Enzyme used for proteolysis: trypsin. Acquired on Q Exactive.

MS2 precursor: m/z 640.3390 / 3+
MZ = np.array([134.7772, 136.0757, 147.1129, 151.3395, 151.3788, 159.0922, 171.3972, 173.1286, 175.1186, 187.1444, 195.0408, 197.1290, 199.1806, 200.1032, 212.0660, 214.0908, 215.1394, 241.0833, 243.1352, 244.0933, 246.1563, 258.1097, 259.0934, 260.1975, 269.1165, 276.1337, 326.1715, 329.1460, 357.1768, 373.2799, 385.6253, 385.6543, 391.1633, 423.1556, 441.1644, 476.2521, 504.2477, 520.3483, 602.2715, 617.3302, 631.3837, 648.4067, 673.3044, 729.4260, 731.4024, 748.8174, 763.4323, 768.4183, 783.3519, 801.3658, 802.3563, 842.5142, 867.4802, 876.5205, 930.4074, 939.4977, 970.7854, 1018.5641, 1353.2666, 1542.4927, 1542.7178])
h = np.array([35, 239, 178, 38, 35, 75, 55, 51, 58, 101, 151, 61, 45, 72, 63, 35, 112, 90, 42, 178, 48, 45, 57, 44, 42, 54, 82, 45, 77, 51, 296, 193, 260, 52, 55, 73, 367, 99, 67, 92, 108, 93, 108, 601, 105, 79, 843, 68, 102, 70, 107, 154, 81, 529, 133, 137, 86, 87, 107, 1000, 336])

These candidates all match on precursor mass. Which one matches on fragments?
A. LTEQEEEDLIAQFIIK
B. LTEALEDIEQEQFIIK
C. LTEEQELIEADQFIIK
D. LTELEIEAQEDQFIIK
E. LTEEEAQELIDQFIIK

Answer E: LTEEEAQELIDQFIIK. Matched ions (b and y): 7 for A, 7 for B, 8 for C, 8 for D and 13 for E.

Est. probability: 0.99
Fragment assignments: 147.1129 y1, 260.1975 y2, 373.2799 y3, 187.1444 y3²⁺, 520.3483 y4, 648.4067 y5, 763.4323 y6, 876.5205 y7, 215.1394 b2, 602.2715 b5, 673.3044 b6, 801.3658 b7, 930.4074 b8, 631.3837 y5-NH3, 197.1290 b2-H2O, 326.1715 b3-H2O, 783.3519 b7-H2O, 329.1460 int EAQ, 357.1768 int IDQ, 391.1633 int DQF, 504.2477 int IDQF